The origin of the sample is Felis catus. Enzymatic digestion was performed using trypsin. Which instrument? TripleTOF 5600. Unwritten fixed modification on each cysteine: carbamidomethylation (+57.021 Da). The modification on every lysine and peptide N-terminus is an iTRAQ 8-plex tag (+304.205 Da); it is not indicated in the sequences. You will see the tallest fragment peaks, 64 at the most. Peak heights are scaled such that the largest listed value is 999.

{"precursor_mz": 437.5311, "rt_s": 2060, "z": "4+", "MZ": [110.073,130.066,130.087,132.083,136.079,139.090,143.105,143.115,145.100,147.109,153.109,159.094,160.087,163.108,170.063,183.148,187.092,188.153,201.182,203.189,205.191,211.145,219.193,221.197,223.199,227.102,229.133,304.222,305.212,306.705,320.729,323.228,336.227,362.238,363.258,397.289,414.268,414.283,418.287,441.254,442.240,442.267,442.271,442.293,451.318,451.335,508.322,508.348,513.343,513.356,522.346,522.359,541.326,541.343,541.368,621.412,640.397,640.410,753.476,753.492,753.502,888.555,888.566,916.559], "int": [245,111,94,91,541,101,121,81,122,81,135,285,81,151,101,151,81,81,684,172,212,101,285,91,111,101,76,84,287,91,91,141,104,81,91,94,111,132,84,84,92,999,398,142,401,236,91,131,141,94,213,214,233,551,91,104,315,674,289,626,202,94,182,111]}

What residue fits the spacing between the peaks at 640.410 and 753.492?
The two peaks differ by 113.082; this matches leucine or isoleucine (L/I), residue mass 113.084.

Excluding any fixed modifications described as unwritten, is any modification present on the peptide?
Nope.

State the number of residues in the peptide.
It has 10 residues.

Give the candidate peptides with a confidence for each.
HVVLYPLVAK
ID confidence: 99%

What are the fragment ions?
640.410 (b3+), 753.492 (b4+), 541.343 (b2+), 451.318 (y1+), 442.271 (b1+), 305.212 (intact tag), 110.073 (H immonium), 522.359 (y2+), 888.566 (a5+), 513.343 (a2+), 414.283 (a1+), 916.559 (b5+)

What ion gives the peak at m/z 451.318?
The m/z 451.318 peak is y1+, meaning the last residue (K), charge 1+.

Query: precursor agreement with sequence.
Taking 437.5327 as the calculated m/z, the error equals -3.7 ppm.

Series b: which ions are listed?
b1, b2, b3, b4 and b5.

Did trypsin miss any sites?
No.